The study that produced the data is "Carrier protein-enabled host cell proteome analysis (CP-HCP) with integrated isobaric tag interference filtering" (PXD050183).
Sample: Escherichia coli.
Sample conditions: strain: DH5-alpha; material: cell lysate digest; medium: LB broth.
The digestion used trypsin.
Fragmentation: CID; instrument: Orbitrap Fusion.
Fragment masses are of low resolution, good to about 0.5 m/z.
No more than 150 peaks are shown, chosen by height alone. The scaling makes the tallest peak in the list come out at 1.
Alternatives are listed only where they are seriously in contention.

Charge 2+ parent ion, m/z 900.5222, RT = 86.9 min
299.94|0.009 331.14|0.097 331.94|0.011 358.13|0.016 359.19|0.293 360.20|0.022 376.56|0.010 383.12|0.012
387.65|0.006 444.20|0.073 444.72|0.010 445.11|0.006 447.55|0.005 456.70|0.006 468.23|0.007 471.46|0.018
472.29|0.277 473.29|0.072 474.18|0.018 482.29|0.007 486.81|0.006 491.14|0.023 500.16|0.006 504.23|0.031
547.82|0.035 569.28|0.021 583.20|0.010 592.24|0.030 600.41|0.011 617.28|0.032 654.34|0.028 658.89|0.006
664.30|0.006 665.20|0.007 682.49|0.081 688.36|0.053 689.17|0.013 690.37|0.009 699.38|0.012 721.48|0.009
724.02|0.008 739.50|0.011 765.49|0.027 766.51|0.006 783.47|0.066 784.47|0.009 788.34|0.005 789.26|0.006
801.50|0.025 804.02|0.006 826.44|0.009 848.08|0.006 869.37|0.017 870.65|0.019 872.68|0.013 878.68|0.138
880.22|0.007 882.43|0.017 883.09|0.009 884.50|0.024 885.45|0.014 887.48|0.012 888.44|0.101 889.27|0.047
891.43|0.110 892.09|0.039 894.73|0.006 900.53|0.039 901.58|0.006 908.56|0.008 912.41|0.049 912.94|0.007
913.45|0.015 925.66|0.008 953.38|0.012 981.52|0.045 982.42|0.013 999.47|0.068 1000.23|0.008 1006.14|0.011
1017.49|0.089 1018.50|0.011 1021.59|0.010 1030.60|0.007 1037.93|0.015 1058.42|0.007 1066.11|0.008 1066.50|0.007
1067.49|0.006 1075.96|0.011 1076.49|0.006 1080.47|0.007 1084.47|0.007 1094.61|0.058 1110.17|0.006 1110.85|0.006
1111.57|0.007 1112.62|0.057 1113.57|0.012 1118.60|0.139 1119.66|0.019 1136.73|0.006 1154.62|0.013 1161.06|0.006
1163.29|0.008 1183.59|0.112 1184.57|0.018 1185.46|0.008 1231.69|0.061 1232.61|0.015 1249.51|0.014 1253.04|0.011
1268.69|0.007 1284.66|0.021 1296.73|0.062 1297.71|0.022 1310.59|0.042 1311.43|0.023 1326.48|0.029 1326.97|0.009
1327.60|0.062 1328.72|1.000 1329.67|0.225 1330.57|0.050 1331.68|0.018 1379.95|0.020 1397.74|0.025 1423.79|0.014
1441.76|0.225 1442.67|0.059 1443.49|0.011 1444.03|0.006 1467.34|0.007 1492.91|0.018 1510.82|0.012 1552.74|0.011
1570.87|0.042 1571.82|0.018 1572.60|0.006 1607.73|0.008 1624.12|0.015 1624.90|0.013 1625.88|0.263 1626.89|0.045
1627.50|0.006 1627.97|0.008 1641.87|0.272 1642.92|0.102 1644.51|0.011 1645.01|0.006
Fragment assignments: [(1328.72, "y12"), (359.19, "b1"), (472.29, "b2"), (1625.88, "b13"), (1329.67, "y12 M+1"), (1441.76, "y13"), (1118.60, "y10"), (1183.59, "b9"), (891.43, "prec-H2O^2+"), (888.44, "y8"), (331.14, "a1"), (1017.49, "y9"), (682.49, "b4"), (444.20, "a2"), (473.29, "b2 M+1"), (1296.73, "b10"), (1231.69, "y11"), (1442.67, "y13 M+1"), (1094.61, "b8-H2O"), (1112.62, "b8"), (688.36, "y6"), (912.41, "b6"), (889.27, "y8 M+1"), (1626.89, "b13 M+1"), (981.52, "b7-H2O"), (617.28, "y5"), (504.23, "y4"), (654.34, "a4"), (765.49, "b5-H2O"), (1397.74, "b11"), (801.50, "y7"), (884.50, "a6"), (1297.71, "b10 M+1"), (360.20, "b1 M+1"), (569.28, "b3"), (1119.66, "y10 M+1"), (1184.57, "b9 M+1"), (1232.61, "y11 M+1"), (982.42, "b7-H2O M+1"), (689.17, "y6 M+1"), (1113.57, "b8 M+1"), (1018.50, "y9 M+1"), (766.51, "b5-H2O M+1")]
First choice: [TMT6plex]-ELPLTESLALTIDR
Confidence: 99%
Calculated monoisotopic mass: 1799.0243 Da
Mass error: +3.1 ppm
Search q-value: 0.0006
Organism: Escherichia coli
Neutral mass: 1799.030 Da
Residues whose order the peaks leave open: I12-D13